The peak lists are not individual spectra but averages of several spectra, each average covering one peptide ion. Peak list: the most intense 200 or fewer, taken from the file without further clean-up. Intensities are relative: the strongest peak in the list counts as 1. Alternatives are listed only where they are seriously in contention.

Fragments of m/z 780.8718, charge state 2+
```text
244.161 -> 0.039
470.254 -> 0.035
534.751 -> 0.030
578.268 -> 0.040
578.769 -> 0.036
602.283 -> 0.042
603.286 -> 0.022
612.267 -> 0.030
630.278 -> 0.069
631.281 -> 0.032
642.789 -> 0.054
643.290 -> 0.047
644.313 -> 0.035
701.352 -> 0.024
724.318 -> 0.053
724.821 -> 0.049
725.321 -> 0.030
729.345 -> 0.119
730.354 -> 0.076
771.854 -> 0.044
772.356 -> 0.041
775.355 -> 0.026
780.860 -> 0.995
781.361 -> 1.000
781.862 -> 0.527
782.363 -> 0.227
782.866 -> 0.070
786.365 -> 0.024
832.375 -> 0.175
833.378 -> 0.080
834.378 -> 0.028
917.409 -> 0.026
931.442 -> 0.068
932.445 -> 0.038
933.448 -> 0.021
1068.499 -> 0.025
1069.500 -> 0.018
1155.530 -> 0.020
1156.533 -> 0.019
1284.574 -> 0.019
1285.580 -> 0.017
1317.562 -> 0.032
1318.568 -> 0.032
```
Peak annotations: y2 = 244.16 | y4 = 470.25 | y10++ = 534.75 | y11++ = 578.27 | y11++ M+1 = 578.77 | a5 = 602.28 | a5 M+1 = 603.29 | b5-H2O = 612.27 | b5 = 630.28 | b5 M+1 = 631.28 | y12++ = 642.79 | y12++ M+1 = 643.29 | y6 = 644.31 | a6 = 701.35 | y13++ = 724.32 | y13++ M+1 = 724.82 | y13++ M+2 = 725.32 | b6 = 729.35 | b6 M+1 = 730.35 | parent-H2O++ = 771.85 | parent-H2O++ M+1 = 772.36 | y7 = 775.36 | parent++ = 780.86 | parent++ M+1 = 781.36 | parent++ M+2 = 781.86 | parent++ M+3 = 782.36 | b7 = 786.37 | y8 = 832.38 | y8 M+1 = 833.38 | y8 M+2 = 834.38 | b8 = 917.41 | y9 = 931.44 | y9 M+1 = 932.45 | y9 M+2 = 933.45 | y10 = 1068.50 | y10 M+1 = 1069.50 | y11 = 1155.53 | y11 M+1 = 1156.53 | y12 = 1284.57 | y12 M+1 = 1285.58 | b12 = 1317.56 | b12 M+1 = 1318.57
Peptide call: IYESHVGMSSPEPK
Confidence: 99%
Mods: none
Monoisotopic mass: 1559.7290 Da
Bonds covered: 10 of 13

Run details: The material is from Zea mays. Fragmentation used: CID.